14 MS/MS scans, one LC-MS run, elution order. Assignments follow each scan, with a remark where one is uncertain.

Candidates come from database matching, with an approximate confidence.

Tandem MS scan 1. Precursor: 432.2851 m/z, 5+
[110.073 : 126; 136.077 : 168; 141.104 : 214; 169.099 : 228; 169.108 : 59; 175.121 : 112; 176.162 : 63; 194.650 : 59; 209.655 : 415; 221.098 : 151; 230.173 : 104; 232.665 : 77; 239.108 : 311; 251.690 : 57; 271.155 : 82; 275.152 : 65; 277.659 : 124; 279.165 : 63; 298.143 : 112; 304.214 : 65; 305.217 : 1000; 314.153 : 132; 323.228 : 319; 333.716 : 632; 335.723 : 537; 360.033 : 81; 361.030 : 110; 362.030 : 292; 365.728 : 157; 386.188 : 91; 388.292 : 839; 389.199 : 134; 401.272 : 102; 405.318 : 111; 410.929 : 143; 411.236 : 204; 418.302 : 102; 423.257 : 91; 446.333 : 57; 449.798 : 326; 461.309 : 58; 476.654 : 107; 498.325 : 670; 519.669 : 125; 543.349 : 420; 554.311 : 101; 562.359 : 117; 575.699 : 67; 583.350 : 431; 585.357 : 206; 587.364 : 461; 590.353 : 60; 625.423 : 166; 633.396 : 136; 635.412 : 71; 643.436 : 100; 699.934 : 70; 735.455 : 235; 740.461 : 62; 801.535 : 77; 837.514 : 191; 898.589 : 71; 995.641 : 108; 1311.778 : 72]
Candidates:
1. K(tmtpro)PAEK(tmtpro)PPPK(tmtpro)PR (0.95)
Monoisotopic mass: 2156.3615 Da | Protein match: Hepatoma-derived growth factor-related protein 2 (Hdgfl2, Q3UMU9) | Neutral mass: 2156.389 Da
Explained peaks: 175.12 y1, 305.22 cleaved tag, 365.73 b4++, 401.27 y4++, 405.32 a1, 449.80 y5++, 476.65 y7+++, 498.33 y6++, 519.67 y8+++, 543.35 y9+++, 575.70 y10+++, 801.54 y4, 898.59 y5, 995.64 y6

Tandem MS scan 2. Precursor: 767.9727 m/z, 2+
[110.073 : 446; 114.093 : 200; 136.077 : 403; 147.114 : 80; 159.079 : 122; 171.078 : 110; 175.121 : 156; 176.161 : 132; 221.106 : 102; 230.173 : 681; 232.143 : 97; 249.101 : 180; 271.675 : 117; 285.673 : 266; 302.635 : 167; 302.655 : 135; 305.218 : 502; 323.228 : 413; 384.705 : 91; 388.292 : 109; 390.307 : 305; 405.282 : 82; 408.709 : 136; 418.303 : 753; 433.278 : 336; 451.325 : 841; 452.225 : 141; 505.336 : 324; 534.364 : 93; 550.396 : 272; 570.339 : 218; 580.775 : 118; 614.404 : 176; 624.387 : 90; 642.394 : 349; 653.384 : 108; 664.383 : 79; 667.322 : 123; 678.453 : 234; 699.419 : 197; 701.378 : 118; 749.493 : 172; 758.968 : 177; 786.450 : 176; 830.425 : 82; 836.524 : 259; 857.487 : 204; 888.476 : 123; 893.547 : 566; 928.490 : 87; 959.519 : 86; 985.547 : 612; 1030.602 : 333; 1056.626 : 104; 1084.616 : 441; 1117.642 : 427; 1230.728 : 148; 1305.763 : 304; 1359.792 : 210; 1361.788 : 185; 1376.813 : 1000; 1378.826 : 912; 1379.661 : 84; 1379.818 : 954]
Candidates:
1. (tmtpro)-LSHGSAQVK(tmtpro) (0.99)
Monoisotopic mass: 1533.9124 Da | Protein match: Hemoglobin subunit alpha (HBA, P01966) | Neutral mass: 1533.931 Da | Termini: one end was not made by the enzyme
Explained peaks: 110.07 H immonium, 159.08 SA internal, 305.22 cleaved tag, 390.31 a1, 418.30 b1, 451.33 y1, 505.34 b2, 550.40 y2, 614.40 a3, 624.39 b3-H2O, 642.39 b3, 678.45 y3, 699.42 b4, 749.49 y4, 758.97 p-H2O++, 786.45 b5, 836.52 y5, 857.49 b6, 893.55 y6, 985.55 b7, 1030.60 y7, 1056.63 a8, 1084.62 b8, 1117.64 y8

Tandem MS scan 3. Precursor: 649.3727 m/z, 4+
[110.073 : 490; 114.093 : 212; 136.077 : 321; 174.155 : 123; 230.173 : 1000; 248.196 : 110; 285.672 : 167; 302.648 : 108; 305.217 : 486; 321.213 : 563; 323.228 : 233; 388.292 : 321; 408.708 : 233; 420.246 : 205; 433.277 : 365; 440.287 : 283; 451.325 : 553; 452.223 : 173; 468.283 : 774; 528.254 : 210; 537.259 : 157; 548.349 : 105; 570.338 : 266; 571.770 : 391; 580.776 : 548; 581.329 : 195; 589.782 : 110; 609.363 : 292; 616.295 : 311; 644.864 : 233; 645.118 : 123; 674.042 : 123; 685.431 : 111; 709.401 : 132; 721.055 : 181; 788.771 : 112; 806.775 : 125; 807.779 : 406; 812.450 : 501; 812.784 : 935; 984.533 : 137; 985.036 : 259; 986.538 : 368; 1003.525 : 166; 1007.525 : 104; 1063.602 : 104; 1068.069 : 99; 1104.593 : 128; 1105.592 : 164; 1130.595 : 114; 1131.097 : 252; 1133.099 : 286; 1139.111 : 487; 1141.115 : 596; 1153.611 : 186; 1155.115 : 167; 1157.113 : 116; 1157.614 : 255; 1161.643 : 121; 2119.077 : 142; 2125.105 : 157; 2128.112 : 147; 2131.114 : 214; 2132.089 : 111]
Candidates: no confident match
Neutral mass: 2593.462 Da

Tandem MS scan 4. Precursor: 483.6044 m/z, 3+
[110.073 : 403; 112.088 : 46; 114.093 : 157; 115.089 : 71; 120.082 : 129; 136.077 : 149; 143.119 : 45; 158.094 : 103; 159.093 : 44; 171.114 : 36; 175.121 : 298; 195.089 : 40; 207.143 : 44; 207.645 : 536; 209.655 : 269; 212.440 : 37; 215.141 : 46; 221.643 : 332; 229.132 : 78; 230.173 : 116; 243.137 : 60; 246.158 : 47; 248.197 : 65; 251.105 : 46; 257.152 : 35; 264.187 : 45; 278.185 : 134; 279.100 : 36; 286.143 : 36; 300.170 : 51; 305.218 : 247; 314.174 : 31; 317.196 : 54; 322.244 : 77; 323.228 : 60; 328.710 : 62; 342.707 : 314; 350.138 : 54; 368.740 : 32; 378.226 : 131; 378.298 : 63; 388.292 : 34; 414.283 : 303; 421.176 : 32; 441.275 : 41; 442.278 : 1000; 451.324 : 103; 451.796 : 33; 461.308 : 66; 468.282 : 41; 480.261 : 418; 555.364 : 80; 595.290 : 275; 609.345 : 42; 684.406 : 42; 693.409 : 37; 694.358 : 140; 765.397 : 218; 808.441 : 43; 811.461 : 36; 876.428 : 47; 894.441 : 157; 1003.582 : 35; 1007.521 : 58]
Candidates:
1. (tmtpro)-HLQ(deam)AVDYAAR (0.99)
Monoisotopic mass: 1447.7744 Da | Protein match: Synaptic vesicle glycoprotein 2A (Sv2a, Q9JIS5) | Neutral mass: 1447.791 Da
Explained peaks: 110.07 H immonium, 112.09 R-NH3 immonium, 136.08 Y immonium, 143.12 AV-CO internal, 158.09 y1-NH3, 171.11 AV internal, 175.12 y1, 215.14 LQ(deam)-CO internal, 221.64 b1++, 229.13 y2-NH3, 243.14 LQ(deam) internal, 246.16 y2, 251.11 DY-CO internal, 278.19 b2++, 279.10 DY internal, 286.14 AVD internal, 300.17 y3-NH3, 305.22 cleaved tag, 314.17 LQ(deam)A internal, 317.20 y3, 342.71 b3++, 350.14 DYA internal, 378.23 b4++, 414.28 a1, 421.18 DYAA internal, 442.28 b1, 480.26 y4, 555.36 b2, 595.29 y5, 684.41 b3, 694.36 y6, 765.40 y7, 876.43 y8-H2O, 894.44 y8, 1007.52 y9

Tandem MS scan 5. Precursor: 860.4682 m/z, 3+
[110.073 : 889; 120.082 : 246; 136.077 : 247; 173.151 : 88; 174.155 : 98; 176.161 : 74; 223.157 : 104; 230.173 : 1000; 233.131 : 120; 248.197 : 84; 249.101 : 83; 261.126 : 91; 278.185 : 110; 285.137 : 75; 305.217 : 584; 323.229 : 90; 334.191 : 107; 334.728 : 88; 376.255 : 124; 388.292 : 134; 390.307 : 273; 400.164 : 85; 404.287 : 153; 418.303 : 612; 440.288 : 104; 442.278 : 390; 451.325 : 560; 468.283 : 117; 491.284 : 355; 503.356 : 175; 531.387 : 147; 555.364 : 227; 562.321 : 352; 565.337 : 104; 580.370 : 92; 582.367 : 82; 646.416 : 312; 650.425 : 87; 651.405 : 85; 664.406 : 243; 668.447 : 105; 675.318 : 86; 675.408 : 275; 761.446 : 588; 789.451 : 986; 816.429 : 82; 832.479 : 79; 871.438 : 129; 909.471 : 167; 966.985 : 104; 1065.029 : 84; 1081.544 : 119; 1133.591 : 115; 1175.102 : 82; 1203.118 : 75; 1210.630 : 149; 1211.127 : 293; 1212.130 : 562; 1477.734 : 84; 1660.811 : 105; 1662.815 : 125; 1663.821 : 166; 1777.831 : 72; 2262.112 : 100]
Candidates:
1. (tmtpro)-DLIDFDDRQQIYTAEK(tmtpro) with an M+1 precursor (0.45)
Neutral mass: 2578.383 Da (M+1 peak)
Explained peaks: 120.08 F immonium, 136.08 Y immonium, 305.22 cleaved tag, 451.33 y1, 580.37 y2, 646.42 b3, 651.41 y3, 761.45 b4, 909.47 y12++, 966.99 y13++

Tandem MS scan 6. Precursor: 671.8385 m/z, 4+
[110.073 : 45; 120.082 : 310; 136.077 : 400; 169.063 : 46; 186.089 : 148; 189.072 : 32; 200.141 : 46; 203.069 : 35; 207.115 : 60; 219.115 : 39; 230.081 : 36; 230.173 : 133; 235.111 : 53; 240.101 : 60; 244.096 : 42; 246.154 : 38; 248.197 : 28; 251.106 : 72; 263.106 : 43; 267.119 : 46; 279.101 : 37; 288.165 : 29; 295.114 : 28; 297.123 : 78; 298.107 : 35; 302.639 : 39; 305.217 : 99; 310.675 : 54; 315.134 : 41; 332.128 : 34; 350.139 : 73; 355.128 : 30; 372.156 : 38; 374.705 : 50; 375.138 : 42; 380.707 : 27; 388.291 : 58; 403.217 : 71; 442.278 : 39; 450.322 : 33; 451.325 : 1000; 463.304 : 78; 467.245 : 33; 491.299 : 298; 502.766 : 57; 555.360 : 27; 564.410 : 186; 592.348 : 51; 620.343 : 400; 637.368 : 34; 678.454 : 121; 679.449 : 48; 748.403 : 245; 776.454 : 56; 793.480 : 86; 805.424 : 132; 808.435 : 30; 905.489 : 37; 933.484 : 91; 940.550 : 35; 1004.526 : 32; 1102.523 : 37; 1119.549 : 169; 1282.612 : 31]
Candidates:
1. (tmtpro)-WEQGQADYMGADSFDNIK(tmtpro) with an M+1 precursor (0.99)
Monoisotopic mass: 2682.2881 Da | Protein match: Glycogenin-1 (Gyg1, Q9R062) | Neutral mass: 2683.325 Da (M+1 peak)
Explained peaks: 120.08 F immonium, 136.08 Y immonium, 186.09 QG internal, 189.07 MG internal, 203.07 DS internal, 207.12 SF-CO internal, 230.08 DN internal, 235.11 SF internal, 244.10 GAD internal, 251.11 DY-CO internal, 263.11 FD internal, 267.12 YM-CO internal, 279.10 DY internal, 295.11 YM internal, 297.12 EQG-H2O internal, 305.22 cleaved tag, 315.13 EQG internal, 350.14 ADY internal, 372.16 GQAD internal, 375.14 MGAD internal, 451.33 y1, 463.30 a1, 491.30 b1, 564.41 y2, 592.35 a2, 620.34 b2, 678.45 y3, 748.40 b3, 776.45 y4-NH3, 793.48 y4, 805.42 b4, 905.49 a5, 933.48 b5, 940.55 y5, 1004.53 b6, 1102.52 b7-NH3, 1119.55 b7, 1282.61 b8

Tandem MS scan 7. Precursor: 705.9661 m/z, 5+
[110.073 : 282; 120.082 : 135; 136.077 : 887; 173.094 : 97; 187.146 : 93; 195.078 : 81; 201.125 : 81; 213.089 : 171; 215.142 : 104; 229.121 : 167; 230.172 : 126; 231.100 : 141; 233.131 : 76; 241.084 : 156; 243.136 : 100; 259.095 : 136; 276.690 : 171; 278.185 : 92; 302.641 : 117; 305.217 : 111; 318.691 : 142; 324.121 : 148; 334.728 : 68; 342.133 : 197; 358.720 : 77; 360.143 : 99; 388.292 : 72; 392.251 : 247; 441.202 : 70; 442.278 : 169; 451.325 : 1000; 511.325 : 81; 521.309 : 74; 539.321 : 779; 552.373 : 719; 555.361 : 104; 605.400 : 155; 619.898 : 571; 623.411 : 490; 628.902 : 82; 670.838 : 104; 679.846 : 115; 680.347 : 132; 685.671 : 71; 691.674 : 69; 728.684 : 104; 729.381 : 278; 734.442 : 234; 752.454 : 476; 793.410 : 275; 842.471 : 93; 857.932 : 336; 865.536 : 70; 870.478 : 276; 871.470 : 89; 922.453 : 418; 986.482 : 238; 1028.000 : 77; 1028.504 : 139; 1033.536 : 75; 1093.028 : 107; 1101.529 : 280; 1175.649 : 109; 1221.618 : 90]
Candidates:
1. (tmtpro)-SFPAYYTSHVQEEQTEVEETIEATK(tmtpro) with an M+1 precursor (0.99)
Monoisotopic mass: 3523.7492 Da | Protein match: Neurofilament light polypeptide (Nefl, P08551) | Neutral mass: 3524.794 Da (M+1 peak)
Explained peaks: 110.07 H immonium, 120.08 F immonium, 136.08 Y immonium, 173.09 AT internal, 187.15 TI-CO internal, 201.13 EV-CO internal, 213.09 TE-H2O internal, 215.14 TI internal, 229.12 EV internal, 231.10 TE internal, 241.08 EE-H2O internal, 243.14 IE internal, 259.10 EE internal, 276.69 y2++, 305.22 cleaved tag, 342.13 EET-H2O internal, 360.14 EET internal, 392.25 b1, 451.33 y1, 511.33 a2, 521.31 b2-H2O, 539.32 b2, 552.37 y2, 605.40 y3-H2O, 623.41 y3, 670.84 b9-H2O++, 679.85 b9++, 680.35 b9++ isotope, 729.38 b10++, 734.44 y4-H2O, 752.45 y4, 793.41 b11++, 857.93 b12++, 865.54 y5, 870.48 b5, 922.45 b13++, 986.48 b14++, 1028.00 b15-H2O++, 1028.50 b15-NH3++, 1033.54 b6, 1101.53 b16++, 1221.62 b8

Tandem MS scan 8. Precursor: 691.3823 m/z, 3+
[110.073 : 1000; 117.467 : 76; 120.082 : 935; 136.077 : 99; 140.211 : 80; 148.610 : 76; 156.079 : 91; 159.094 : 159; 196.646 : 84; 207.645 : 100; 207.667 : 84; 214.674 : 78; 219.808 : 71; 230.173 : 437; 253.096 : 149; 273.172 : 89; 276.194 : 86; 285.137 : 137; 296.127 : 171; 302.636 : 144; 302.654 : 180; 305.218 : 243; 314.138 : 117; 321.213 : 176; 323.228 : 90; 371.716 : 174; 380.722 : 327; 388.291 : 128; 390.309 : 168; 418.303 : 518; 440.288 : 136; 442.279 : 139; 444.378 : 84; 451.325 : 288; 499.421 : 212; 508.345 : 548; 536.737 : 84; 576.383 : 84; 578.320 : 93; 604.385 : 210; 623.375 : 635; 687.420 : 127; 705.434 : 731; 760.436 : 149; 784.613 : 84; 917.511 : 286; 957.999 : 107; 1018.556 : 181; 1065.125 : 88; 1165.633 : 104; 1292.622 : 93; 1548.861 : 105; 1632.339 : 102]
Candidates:
1. (tmtpro)-IWTPDTFFHN(deam)GK(tmtpro) (0.99)
Monoisotopic mass: 2071.1024 Da | Neutral mass: 2071.125 Da
Explained peaks: 110.07 H immonium, 120.08 F immonium, 159.09 W immonium, 253.10 HN(deam) internal, 285.14 FH internal, 296.13 TPD-H2O internal, 305.22 cleaved tag, 314.14 TPD internal, 380.72 y4++, 390.31 a1, 418.30 b1, 451.33 y1, 508.35 y2, 576.38 a2, 578.32 y7++, 604.39 b2, 623.38 y3, 687.42 b3-H2O, 705.43 b3, 760.44 y4, 917.51 b5, 1018.56 b6, 1165.63 b7

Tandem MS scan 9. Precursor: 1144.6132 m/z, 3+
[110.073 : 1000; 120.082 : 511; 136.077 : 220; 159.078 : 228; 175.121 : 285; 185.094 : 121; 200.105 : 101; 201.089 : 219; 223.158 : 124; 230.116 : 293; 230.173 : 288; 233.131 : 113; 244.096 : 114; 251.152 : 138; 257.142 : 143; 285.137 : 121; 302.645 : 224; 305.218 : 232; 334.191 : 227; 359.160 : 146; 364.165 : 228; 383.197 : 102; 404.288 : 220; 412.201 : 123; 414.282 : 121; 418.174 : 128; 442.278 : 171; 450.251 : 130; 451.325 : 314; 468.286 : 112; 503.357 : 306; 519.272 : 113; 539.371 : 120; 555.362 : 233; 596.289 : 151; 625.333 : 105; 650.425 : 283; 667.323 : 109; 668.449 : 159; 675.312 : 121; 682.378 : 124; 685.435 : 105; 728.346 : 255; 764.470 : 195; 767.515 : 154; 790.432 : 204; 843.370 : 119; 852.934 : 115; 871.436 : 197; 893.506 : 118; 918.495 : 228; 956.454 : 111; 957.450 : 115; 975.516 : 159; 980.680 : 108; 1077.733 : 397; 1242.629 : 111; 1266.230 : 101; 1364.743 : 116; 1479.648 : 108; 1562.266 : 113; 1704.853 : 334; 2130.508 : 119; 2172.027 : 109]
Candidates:
1. (tmtpro)-EEQVQGPVELLSIPEDAPEK(tmtpro)DWASR with an M+1 precursor (0.85)
Monoisotopic mass: 3429.7913 Da | Protein match: ESF1 homolog (Esf1, Q3V1V3) | Neutral mass: 3430.818 Da (M+1 peak)
Explained peaks: 175.12 y1, 305.22 cleaved tag, 519.27 y4, 682.38 y9++, 790.43 b4, 852.93 y12++, 918.50 b5, 975.52 b6, 1704.85 y12

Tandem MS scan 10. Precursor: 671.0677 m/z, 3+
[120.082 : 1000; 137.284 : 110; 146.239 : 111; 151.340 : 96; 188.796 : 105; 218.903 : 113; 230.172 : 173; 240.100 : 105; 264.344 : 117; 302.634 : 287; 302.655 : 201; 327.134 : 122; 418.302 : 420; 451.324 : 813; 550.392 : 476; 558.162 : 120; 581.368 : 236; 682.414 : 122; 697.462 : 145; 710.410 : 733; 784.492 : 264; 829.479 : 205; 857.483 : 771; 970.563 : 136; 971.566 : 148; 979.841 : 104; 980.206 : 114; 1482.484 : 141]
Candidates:
1. (tmtpro)-IYEFIQQSFVK(tmtpro) with an M+1 precursor (0.99)
Monoisotopic mass: 2009.1483 Da | Protein match: Sodium channel protein type 1 subunit alpha (Scn1a, A2APX8) | Neutral mass: 2010.181 Da (M+1 peak)
Explained peaks: 120.08 F immonium, 418.30 b1, 451.32 y1, 550.39 y2, 581.37 b2, 682.41 a3, 697.46 y3, 710.41 b3, 784.49 y4, 829.48 a4, 857.48 b4, 970.56 b5, 971.57 b5 isotope

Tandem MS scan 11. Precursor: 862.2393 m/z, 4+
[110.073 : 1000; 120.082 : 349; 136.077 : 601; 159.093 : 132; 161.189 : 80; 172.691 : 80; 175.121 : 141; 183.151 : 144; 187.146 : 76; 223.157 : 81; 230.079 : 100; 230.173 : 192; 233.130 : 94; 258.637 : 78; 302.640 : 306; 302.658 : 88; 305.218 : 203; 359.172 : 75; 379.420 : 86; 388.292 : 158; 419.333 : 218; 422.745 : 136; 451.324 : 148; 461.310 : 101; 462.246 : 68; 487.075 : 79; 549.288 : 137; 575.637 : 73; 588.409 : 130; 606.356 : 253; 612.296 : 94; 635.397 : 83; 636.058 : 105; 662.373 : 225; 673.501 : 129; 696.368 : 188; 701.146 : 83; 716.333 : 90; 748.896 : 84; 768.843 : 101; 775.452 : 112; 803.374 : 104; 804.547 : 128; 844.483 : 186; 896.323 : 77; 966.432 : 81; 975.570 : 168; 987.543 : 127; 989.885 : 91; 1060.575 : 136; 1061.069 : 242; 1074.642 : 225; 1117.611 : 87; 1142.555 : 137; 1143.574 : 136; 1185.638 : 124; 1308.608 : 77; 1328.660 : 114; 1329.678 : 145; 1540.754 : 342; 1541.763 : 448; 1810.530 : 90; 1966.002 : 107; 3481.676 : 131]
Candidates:
1. (tmtpro)-DEILSLVHIFK(tmtpro)PDVSPNFGLFYER with an M+2 precursor (0.90)
Monoisotopic mass: 3442.8786 Da | Protein match: Lysosome membrane protein 2 (Scarb2, O35114) | Neutral mass: 3444.928 Da (M+2 peak)
Explained peaks: 110.07 H immonium, 120.08 F immonium, 136.08 Y immonium, 175.12 y1, 305.22 cleaved tag, 359.17 PNF internal, 549.29 b2, 606.36 b8++, 635.40 b11+++, 662.37 b3, 775.45 b4, 844.48 b5-H2O, 975.57 b6, 1060.58 y15++, 1061.07 y15++ isotope, 1074.64 b7, 1142.56 y9, 1185.64 y17++, 1328.66 y11, 1540.75 y13, 1541.76 y13 isotope

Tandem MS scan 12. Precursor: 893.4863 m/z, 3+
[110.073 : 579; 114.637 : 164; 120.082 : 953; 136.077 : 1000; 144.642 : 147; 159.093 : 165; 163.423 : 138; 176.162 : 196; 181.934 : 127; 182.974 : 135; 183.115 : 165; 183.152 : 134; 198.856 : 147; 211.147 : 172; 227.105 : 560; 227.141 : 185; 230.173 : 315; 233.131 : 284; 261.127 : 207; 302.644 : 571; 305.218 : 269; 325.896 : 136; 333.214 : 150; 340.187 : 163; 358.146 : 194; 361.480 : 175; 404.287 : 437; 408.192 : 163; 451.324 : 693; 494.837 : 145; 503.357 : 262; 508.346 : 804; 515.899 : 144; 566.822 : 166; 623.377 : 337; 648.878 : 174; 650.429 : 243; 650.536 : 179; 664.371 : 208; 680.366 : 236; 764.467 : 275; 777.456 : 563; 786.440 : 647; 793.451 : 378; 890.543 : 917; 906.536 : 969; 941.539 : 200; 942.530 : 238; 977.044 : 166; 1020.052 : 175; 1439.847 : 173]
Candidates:
1. (tmtpro)-DM(ox)IILPEMVGSMVGVYN(deam)GK(tmtpro) (0.75)
2. (tmtpro)-DMIILPEM(ox)VGSMVGVYN(deam)GK(tmtpro) (0.05)
3. (tmtpro)-DMIILPEMVGSM(ox)VGVYN(deam)GK(tmtpro) (0.05)
Protein match: Small ribosomal subunit protein uS19 (Rps15, P62843) | Neutral mass: 2677.437 Da
Explained peaks for the leading candidate: 136.08 Y immonium, 305.22 cleaved tag, 340.19 LPE internal, 358.15 PEM internal, 451.32 y1, 508.35 y2, 623.38 y3, 680.37 b3, 786.44 y4, 793.45 b4, 906.54 b5, 942.53 y6

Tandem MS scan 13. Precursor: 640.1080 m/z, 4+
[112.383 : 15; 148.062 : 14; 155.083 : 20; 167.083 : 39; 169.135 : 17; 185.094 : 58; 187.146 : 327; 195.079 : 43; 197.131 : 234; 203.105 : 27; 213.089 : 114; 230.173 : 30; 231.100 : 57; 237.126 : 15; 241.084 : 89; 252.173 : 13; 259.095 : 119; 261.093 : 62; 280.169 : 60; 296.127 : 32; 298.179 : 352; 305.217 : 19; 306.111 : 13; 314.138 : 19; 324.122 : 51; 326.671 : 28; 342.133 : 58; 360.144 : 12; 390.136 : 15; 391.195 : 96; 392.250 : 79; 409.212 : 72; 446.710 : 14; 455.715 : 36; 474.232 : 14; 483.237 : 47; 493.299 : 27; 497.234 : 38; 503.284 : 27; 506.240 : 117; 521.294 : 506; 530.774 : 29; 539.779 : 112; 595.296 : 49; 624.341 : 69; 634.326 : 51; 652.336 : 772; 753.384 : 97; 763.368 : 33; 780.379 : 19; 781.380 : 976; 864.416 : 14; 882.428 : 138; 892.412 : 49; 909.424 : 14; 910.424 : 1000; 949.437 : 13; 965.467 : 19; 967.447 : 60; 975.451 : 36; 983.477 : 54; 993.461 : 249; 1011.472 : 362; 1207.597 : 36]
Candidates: no reliable match
Neutral mass: 2556.403 Da

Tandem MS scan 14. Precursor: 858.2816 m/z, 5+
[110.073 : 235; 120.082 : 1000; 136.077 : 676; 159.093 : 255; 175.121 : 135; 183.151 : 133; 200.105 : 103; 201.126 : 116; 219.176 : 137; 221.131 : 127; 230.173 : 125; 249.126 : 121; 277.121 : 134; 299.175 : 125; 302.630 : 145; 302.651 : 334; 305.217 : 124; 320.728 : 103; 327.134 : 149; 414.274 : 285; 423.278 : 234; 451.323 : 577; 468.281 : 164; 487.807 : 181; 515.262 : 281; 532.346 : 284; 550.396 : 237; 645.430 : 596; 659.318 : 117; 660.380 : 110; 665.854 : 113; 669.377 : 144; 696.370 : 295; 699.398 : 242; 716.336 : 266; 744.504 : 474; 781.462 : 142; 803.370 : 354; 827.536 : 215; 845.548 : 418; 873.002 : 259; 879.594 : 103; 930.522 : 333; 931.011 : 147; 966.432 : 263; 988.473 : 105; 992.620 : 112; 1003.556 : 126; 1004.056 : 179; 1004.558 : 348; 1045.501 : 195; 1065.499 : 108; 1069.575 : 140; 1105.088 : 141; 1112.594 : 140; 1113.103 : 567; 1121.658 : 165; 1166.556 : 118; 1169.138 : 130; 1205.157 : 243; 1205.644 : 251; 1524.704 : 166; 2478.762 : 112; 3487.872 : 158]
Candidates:
1. (tmtpro)-GIGIVTFEQSIEAVQAISMFN(deam)GQLLFDRPMHVK(tmtpro) with an M+2 precursor (0.60)
2. (tmtpro)-GIGIVTFEQSIEAVQAISMFNGQLLFDRPMHVK(tmtpro) with an M+3 precursor (0.25)
Protein match: Heterogeneous nuclear ribonucleoprotein M (Hnrnpm, Q9D0E1) | Neutral mass: 4286.372 Da (M+2 peak)
Explained peaks for the leading candidate: 110.07 H immonium, 120.08 F immonium, 299.18 AVQ internal, 305.22 cleaved tag, 451.32 y1, 532.35 b3, 550.40 y2, 645.43 b4, 744.50 b5, 827.54 b6-H2O, 845.55 b6, 873.00 y12++, 930.52 y13++, 992.62 b7, 1004.06 y14++, 1004.56 y14++ isotope, 1069.58 y15++, 1113.10 y16++, 1121.66 b8, 1205.16 y18++

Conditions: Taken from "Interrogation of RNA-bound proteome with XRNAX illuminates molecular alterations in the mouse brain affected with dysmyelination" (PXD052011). This one is from Mus musculus. Trizol phase separation; XRNAX interphase extraction after 254 nm UV crosslinking, silica purification, RNase A; trypsin digestion, on-column TMT labelling, high-pH fractionation; nano-LC PepMap C18, Q Exactive HF-X, HCD, data-dependent acquisition. Sample conditions: material: whole brain. Proteolysis was carried out with trypsin. Spectra were acquired by HCD fragmentation; the instrument was Q Exactive HF-X.